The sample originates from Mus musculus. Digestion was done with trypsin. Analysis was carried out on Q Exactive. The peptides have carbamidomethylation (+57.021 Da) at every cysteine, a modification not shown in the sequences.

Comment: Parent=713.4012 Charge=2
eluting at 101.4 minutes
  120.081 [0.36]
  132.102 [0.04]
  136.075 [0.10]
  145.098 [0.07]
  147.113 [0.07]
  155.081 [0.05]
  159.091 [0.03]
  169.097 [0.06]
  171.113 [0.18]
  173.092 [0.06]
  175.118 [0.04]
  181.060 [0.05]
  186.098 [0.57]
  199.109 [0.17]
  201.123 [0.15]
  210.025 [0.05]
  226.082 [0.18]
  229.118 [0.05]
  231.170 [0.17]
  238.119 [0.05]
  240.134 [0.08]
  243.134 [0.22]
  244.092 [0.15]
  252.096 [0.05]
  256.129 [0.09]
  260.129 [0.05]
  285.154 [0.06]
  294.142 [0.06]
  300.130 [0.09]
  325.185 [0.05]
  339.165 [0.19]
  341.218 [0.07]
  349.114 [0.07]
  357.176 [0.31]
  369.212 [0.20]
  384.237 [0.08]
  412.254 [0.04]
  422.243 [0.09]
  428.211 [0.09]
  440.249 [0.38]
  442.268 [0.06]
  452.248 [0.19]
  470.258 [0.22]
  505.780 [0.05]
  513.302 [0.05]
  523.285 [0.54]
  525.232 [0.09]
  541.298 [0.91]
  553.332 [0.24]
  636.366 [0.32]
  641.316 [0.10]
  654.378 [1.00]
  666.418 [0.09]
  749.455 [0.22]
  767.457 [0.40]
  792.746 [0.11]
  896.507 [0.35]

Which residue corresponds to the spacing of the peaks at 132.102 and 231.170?
For a gap of 99.068, the match is valine (V), with residue mass 99.068.

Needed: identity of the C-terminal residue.
Leucine or isoleucine (L/I)

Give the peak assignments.
132.102 is y1 | 171.113 is a2 | 199.109 is b2 | 226.082 is int EN-18 | 231.170 is y2 | 238.119 is int PSA-18 | 243.134 is int LE | 244.092 is int EN | 256.129 is int PSA | 285.154 is int ANV | 300.130 is int NAN | 339.165 is b4-18 | 357.176 is b4 | 369.212 is int PSAL | 428.211 is int LENA | 440.249 is int PSALA | 442.268 is a5 | 452.248 is b5-18 | 470.258 is b5 | 513.302 is a6 | 523.285 is b6-18 | 541.298 is b6 | 553.332 is int PSALAI | 636.366 is b7-18 | 654.378 is b7 | 749.455 is b8-18 | 896.507 is b9

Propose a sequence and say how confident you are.
TPSALAILENANVL
Reliability: confident

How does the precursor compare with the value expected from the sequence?
Calculation gives m/z 713.4010, hence an error of +0.2 ppm.

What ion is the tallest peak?
The signal at m/z 654.378 corresponds to b7, namely the first 7 residues (TPSALAI), charge 1+.